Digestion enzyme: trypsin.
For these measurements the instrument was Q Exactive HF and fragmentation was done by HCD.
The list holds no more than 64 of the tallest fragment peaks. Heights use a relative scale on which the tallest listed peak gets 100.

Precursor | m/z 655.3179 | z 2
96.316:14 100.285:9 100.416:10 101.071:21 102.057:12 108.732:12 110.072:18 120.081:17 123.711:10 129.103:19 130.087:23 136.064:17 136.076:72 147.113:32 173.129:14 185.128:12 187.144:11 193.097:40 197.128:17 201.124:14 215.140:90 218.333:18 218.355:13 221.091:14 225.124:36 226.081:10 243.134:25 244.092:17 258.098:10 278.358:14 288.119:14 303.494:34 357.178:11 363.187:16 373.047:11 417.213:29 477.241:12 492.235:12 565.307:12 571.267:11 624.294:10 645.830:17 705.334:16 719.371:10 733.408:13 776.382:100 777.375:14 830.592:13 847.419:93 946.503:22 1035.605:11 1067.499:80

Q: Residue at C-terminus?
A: Lysine (K).

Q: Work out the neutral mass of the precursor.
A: Using (m/z − 1.00728) × 2, the mass is 1308.621 Da.

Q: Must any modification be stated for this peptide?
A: Modifications to report: none.

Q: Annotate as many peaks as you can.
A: a1 (102.06) | y1-H2O (129.10) | y1-NH3 (130.09) | imm Y (136.08) | y1 (147.11) | internal GY-CO (193.10) | a2 (215.14) | internal GY (221.09) | b2-H2O (225.12) | b2 (243.13) | internal NLE (357.18) | y3 (363.19) | y4 (492.24) | b7 (705.33) | y6 (719.37) | y7 (776.38) | y8 (847.42) | y10 (1067.50)

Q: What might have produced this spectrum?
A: ELGYAGNLESEK
Certainty: 99%

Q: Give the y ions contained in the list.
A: y1, y3, y4, y6, y7, y8 and y10.